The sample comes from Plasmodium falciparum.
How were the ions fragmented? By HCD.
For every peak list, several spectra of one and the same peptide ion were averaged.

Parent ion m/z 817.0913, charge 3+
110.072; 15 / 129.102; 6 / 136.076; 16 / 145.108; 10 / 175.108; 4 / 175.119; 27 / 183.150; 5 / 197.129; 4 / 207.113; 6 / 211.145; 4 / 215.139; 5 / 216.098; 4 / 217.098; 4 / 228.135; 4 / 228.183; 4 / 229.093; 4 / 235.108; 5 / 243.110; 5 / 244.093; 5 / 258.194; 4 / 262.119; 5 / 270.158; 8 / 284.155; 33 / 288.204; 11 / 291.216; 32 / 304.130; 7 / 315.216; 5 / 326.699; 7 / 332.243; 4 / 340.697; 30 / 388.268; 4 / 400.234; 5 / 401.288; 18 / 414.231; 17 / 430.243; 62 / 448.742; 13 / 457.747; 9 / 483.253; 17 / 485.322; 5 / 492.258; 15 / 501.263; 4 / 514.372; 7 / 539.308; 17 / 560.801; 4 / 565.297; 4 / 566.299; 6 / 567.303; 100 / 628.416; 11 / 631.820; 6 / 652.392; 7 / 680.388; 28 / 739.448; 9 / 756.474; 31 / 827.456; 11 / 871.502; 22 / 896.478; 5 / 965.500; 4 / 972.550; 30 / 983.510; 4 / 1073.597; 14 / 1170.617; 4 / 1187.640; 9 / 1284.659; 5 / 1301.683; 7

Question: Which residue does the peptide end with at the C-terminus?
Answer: Arginine (R).

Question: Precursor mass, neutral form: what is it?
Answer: The neutral mass is 2448.252 Da, from (m/z − 1.00728) × 3.

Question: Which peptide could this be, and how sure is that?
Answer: [+144.1021]-GIDHIFSSFNNTTDQNILLR, 99%

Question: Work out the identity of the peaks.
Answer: 110.072: imm(H), 145.108: cleaved tag, 175.119: y1, 207.113: int FS-CO, 216.098: int NT, 217.098: int FS-H2O, 228.135: int NI, 229.093: int NN, 235.108: int FS, 243.110: int QN, 244.093: int DQ, 262.119: int FN, 284.155: b4++, 288.204: y2, 315.216: b2, 340.697: b5++, 401.288: y3, 414.231: b6++, 430.243: b3, 448.742: b7-H2O++, 457.747: b7++, 492.258: b8-H2O++, 501.263: b8++, 514.372: y4, 539.308: a4, 567.303: b4, 628.416: y5, 631.820: b10++, 652.392: a5, 680.388: b5, 739.448: y6-NH3, 756.474: y6, 827.456: b6, 871.502: y7, 896.478: b7-H2O, 972.550: y8, 983.510: b8-H2O, 1073.597: y9, 1170.617: y10-NH3, 1187.640: y10, 1284.659: y11-NH3, 1301.683: y11

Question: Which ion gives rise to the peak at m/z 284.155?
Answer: m/z 284.155 is due to b4++, that is, the first 4 residues (GIDH), charge 2+.

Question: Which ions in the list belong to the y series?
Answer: y1, y2, y3, y4, y5, y6, y7, y8, y9, y10 and y11.